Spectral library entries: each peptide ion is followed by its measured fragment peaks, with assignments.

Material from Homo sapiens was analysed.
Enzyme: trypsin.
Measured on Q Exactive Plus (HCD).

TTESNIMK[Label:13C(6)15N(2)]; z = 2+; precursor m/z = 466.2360
101.07 / 22
102.05 / 10 imm. E
104.05 / 7 imm. M
112.08 / 9
115.09 / 12
116.07 / 13
120.08 / 10
129.10 / 8
130.09 / 51
136.08 / 23
137.10 / 15
137.12 / 19 y(1)-H2O
143.08 / 8
143.12 / 6
145.10 / 12
155.13 / 30 y(1)
157.10 / 19
173.09 / 13
175.11 / 43 a(2)
175.12 / 17
181.10 / 8
185.09 / 23 b(2)-H2O
185.13 / 14
187.12 / 7
187.14 / 100
195.08 / 6
202.08 / 8
203.10 / 39 b(2)
213.09 / 8
215.14 / 9
231.10 / 9
237.12 / 7
242.16 / 18
286.17 / 25 y(2)
292.13 / 11
313.11 / 9 internal ESN-H2O
315.17 / 10 internal SNI
331.12 / 13 internal ESN
357.19 / 9
363.02 / 10
398.20 / 7
399.25 / 9 y(3)
416.21 / 10
426.72 / 7
428.22 / 6
431.20 / 7
432.17 / 8 internal TESN
433.08 / 7
435.22 / 12
444.21 / 9 internal ESNI
449.22 / 7
472.20 / 7
571.28 / 6
582.29 / 9
600.33 / 33 y(5)
646.29 / 11
654.32 / 32
711.35 / 9 y(6)-H2O
715.35 / 7
718.32 / 35
729.37 / 50 y(6)
759.38 / 8
812.41 / 6 y(7)-H2O
830.41 / 20 y(7)
Chance of being right: 0.99

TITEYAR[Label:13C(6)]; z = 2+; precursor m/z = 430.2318
91.06 / 8
98.98 / 15
101.07 / 11
102.05 / 2 imm. E
120.08 / 1
129.10 / 4
130.09 / 2
136.08 / 3 imm. Y
142.12 / 4
143.12 / 5
147.11 / 3
149.05 / 6
150.05 / 2
164.11 / 1 y(1)-NH3
167.06 / 7
167.08 / 1
168.06 / 3
169.13 / 1
171.11 / 2
173.13 / 1
175.12 / 2
181.14 / 8 y(1)
185.13 / 1
187.14 / 100 a(2)
203.10 / 3 internal TE-CO
208.95 / 4
210.95 / 2
215.14 / 10 b(2)
225.04 / 2
231.10 / 5 internal TE
235.11 / 2 internal YA
235.15 / 2 y(2)-NH3
242.15 / 2
252.18 / 2 y(2)
258.11 / 1
258.14 / 2
275.17 / 2
298.18 / 1 b(3)-H2O
341.02 / 4
342.02 / 14
344.00 / 1
344.98 / 2
353.18 / 1
359.03 / 19
360.03 / 59
361.03 / 7
371.19 / 1 y(6)-NH3++
388.26 / 2
394.16 / 2 internal TEY
398.21 / 4 y(3)-NH3
415.24 / 9 y(3)
421.23 / 2 parent-H2O++
517.30 / 2
544.28 / 7 y(4)
601.30 / 3
617.33 / 1
627.34 / 3
628.33 / 5
629.32 / 2
644.33 / 2
645.33 / 61 y(5)
655.32 / 2
745.38 / 1
758.42 / 2 y(6)
Chance of being right: 0.90